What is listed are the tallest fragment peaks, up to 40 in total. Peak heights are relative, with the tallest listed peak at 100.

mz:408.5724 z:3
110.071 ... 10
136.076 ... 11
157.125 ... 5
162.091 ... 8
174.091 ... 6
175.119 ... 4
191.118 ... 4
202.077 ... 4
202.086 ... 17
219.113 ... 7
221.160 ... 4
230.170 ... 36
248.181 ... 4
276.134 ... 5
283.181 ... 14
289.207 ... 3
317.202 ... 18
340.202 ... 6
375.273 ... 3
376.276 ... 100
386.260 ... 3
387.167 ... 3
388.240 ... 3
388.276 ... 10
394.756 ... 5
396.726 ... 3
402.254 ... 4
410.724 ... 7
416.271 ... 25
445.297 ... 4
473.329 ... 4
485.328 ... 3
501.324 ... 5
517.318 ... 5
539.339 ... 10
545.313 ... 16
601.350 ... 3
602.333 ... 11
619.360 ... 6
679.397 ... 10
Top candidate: (tmt)-SVEGT(-h2o)YK(tmt) (probable, 90%)
Calculated mass: 1222.6963 Da | Mass error: -0.8 ppm | Explained intensity: 64% | Bonds covered: 6 of 6 | Measured neutral mass: 1222.695 Da | Order not fixed by the main ion series: none
Peak annotations: 136.076 (immonium Y), 230.170 (intact tag), 289.207 (a(1)), 317.202 (b(1)), 340.202 (y(4)++), 376.276 (y(1)), 388.276 (a(2)), 416.271 (b(2)), 517.318 (a(3)), 539.339 (y(2)), 545.313 (b(3)), 602.333 (b(4)), 679.397 (y(4))

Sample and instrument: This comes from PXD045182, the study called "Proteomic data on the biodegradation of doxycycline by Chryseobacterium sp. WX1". Species of origin: Chryseobacterium sp. P567. Conditions of this sample: strain: WX1; material: cells; time: 24 h; medium: doxycycline degradation medium. Digestion of the proteins employed trypsin. Instrument: Orbitrap Exploris 480, HCD.